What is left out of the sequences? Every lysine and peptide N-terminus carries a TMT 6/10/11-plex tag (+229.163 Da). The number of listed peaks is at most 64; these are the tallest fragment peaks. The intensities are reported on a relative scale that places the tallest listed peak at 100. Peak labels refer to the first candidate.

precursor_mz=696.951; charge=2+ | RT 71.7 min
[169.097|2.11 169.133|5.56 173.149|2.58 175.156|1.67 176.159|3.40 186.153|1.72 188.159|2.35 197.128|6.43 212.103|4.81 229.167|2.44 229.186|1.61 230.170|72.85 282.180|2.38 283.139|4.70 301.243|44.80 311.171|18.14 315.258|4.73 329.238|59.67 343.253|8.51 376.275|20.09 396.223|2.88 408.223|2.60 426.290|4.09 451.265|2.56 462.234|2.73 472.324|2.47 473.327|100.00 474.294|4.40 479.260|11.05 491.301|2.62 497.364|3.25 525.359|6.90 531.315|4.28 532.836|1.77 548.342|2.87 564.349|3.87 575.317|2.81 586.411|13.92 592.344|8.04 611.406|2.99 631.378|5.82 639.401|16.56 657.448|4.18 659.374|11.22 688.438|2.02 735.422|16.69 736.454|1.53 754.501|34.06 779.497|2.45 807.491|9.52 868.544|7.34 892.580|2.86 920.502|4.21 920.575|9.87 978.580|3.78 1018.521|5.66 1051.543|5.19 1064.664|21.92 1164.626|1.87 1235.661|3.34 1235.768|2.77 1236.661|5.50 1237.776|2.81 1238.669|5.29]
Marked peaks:
- PA internal, 169.10
- PV-CO internal, 169.13
- PV internal, 197.13
- NP internal, 212.10
- intact tag, 230.17
- PAL internal, 282.18
- NPA internal, 283.14
- a1, 301.24
- PVN internal, 311.17
- b1, 329.24
- y1, 376.28
- NPAL internal, 396.22
- PVNP internal, 408.22
- b2, 426.29
- y2, 473.33
- PVNPA internal, 479.26
- a3, 497.36
- b3, 525.36
- y8++, 532.84
- y3, 586.41
- PVNPAL internal, 592.34
- a4, 611.41
- b4, 639.40
- y4, 657.45
- precursor-NH3++, 688.44
- b5, 736.45
- y5, 754.50
- a6, 779.50
- b6, 807.49
- y6, 868.54
- a7, 892.58
- b7, 920.58
- y8, 1064.66
ID: VPVNPALPK [99%]
Molecular formula: C60[13C]8H115N13[15N]2O15
Matched intensity: 80%
Stretches of unproven order: none
Further peaks fit a co-eluting peptide: LMGQPFDK, charge 2, m/z 697.40; its peaks: b2 474.29, y2 491.30, b3 531.32, b4 659.37, y4 735.42, y6 920.50, b7 1018.52, y7 1051.54

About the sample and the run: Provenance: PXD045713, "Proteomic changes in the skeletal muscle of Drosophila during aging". Species of origin: Drosophila melanogaster. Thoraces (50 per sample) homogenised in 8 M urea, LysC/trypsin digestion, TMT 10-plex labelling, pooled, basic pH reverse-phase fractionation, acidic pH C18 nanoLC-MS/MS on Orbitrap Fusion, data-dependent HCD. Sample conditions: run type: fraction series; strain: w1118; material: thorax (skeletal muscle), male; mixed conditions: age 1 week and 8 weeks; fraction: 5. Digestion of the proteins employed trypsin. Instrument: Orbitrap Fusion; fragmentation: HCD.